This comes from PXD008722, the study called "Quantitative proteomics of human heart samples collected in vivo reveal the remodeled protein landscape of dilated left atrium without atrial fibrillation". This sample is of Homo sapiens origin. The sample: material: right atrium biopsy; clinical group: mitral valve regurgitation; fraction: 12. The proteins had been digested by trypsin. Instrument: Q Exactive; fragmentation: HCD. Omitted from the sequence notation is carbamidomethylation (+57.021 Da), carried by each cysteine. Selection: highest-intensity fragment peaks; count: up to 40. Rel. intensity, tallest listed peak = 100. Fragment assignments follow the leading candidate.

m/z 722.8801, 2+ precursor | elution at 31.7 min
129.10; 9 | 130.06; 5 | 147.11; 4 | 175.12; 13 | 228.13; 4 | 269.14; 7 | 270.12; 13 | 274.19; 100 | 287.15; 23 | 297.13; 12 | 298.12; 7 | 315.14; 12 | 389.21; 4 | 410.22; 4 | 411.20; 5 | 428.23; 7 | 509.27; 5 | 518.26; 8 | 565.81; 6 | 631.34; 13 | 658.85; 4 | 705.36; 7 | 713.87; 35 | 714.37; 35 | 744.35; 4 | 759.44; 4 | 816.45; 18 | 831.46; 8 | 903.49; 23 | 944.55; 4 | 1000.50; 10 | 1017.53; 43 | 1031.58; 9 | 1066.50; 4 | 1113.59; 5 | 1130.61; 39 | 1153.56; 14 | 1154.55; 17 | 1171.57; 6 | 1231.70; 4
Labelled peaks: y1 175.12, y2 274.19, y3 389.21, y4 518.26, y5 631.34, y6 759.44, y7 816.45, y8 903.49, y9 1017.53, y9++ 509.27, y10 1130.61, y10++ 565.81, y11++ 658.85, b2 315.14, b3 428.23, b10 1171.57, y9-NH3 1000.50, y10-NH3 1113.59, b2-H2O 297.13, b2-NH3 298.12, b3-H2O 410.22, b3-NH3 411.20, b10-H2O 1153.56, b10-NH3 1154.55, a2 287.15, p-H2O++ 713.87, p-NH3++ 714.37, internal LN 228.13
Shortlist:
#1 QWLNSGKIEDVR (very high)
Mods: none
Intensity explained: 86%
Cleavages seen: 11 of 11
Protein match: Protein phosphatase 1 regulatory subunit 12B (PPP1R12B, O60237)
Taxon: Homo sapiens
Measured neutral mass: 1443.746 Da
Order not fixed by the main ion series: none